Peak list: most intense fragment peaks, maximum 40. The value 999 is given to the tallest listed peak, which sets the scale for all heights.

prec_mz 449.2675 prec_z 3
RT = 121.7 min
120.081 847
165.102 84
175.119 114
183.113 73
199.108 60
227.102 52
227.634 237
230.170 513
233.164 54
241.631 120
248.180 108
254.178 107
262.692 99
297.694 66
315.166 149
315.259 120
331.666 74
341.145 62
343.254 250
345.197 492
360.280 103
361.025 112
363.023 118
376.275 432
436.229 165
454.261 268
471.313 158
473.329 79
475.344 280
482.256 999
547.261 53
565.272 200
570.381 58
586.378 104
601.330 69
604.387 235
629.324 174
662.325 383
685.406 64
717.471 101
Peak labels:
- 120.081: immonium F
- 230.170: tag ion
- 241.631: b2++
- 315.166: b3++
- 345.197: b1
- 376.275: y1
- 436.229: b5++
- 454.261: a2
- 475.344: y2
- 482.256: b2
- 586.378: y3-H2O
- 601.330: a3
- 604.387: y3
- 629.324: b3
- 717.471: y4
Likeliest peptide: (+229.16)-DHFLEVK(+229.16) (99%)
Calculated monoisotopic mass: 1344.7807 Da | Precursor mass error: -0.0 ppm | Bond coverage: 6 of 6 | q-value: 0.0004 | Protein: Cell migration-inducing and hyaluronan-binding protein (CEMIP, Q8WUJ3) | Residues: 1208-1214 | Observed mass: 1344.781 Da | Residues whose order the peaks leave open: none

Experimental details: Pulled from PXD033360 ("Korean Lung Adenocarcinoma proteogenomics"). Biological source: Homo sapiens. Conditions of this sample: material: lung tissue; clinical group: never-smoker lung adenocarcinoma without EGFR or ALK alteration; extract: tryptic peptides, high-pH reversed-phase fraction, global proteome; fraction: 16. Protein cleavage by trypsin. Precursors were fragmented using HCD; instrument: Q Exactive.